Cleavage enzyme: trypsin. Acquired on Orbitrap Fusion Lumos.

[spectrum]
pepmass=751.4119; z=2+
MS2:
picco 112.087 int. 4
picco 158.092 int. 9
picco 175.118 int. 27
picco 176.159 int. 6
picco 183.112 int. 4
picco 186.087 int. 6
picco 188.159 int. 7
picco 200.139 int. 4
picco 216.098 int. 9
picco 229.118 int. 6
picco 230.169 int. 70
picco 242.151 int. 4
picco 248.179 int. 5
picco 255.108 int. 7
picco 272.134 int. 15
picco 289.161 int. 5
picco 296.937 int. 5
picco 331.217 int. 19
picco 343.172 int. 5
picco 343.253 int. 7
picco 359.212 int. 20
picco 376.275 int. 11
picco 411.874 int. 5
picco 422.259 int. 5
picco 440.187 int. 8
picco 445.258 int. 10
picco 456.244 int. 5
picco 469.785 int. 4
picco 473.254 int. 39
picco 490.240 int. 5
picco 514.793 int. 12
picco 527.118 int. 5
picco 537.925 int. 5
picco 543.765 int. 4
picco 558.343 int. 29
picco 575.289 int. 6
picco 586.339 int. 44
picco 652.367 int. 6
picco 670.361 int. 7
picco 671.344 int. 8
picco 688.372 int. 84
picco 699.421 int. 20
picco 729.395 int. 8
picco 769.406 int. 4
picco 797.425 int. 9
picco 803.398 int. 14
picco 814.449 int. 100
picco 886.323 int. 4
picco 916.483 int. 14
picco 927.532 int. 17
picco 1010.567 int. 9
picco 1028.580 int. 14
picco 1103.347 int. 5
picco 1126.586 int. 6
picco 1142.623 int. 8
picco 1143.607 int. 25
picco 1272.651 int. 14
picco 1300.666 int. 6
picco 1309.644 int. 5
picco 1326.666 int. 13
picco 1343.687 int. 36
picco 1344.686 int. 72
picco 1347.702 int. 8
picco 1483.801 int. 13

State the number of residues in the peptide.
It has 11 residues.

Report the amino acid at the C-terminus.
Arginine [R].

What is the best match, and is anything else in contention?
[+229.1629]-ENIIDLTNANR - 0.99

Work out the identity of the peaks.
immonium R-NH3 = 112.087 | y1-NH3 = 158.092 | y1 = 175.118 | internal-NA = 186.087 | internal-TN = 216.098 | internal-ID = 229.118 | whole tag = 230.169 | y2-NH3 = 272.134 | y2 = 289.161 | a1 = 331.217 | y3-NH3 = 343.172 | b1 = 359.212 | a2 = 445.258 | internal-NIID = 456.244 | b2 = 473.254 | a3 = 558.343 | y5 = 575.289 | b3 = 586.339 | y6-H2O = 670.361 | y6-NH3 = 671.344 | y6 = 688.372 | b4 = 699.421 | b5-NH3 = 797.425 | y7 = 803.398 | b5 = 814.449 | y8 = 916.483 | b6 = 927.532 | b7-H2O = 1010.567 | b7 = 1028.580 | y10-NH3 = 1126.586 | b8 = 1142.623 | y10 = 1143.607